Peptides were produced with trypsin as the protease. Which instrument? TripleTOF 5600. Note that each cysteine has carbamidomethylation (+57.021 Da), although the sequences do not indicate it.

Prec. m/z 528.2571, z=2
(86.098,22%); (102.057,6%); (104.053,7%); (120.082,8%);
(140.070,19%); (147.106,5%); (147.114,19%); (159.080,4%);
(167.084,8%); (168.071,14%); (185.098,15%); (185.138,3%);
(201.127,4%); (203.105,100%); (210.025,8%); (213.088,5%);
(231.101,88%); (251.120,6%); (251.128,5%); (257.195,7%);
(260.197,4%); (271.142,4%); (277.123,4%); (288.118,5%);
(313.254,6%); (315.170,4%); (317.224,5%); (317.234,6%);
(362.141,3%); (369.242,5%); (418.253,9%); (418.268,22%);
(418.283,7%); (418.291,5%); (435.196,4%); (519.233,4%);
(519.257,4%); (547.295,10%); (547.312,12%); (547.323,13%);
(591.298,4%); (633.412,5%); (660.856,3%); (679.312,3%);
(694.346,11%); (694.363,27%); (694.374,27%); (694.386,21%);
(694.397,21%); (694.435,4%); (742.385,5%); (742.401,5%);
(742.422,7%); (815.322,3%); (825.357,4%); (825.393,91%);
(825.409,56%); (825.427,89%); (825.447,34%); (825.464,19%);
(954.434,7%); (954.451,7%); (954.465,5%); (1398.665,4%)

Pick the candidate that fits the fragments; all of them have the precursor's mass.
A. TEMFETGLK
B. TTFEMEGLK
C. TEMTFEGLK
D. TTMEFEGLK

A fits best. b and y ions with a match: 10 for A, 5 for B, 8 for C and 5 for D.

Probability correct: 99%
Ion assignments:
m/z 86.098: immonium L/I
m/z 102.057: immonium E
m/z 104.053: immonium M
m/z 120.082: immonium F
m/z 147.114: y1+
m/z 201.127: y4-NH3++
m/z 203.105: a2+
m/z 213.088: b2-H2O+
m/z 231.101: b2+
m/z 260.197: y2+
m/z 288.118: internal ETG
m/z 317.224: y3+
m/z 362.141: b3+
m/z 418.268: y4+
m/z 519.257: p-H2O++
m/z 547.312: y5+
m/z 694.374: y6+
m/z 825.409: y7+
m/z 954.465: y8+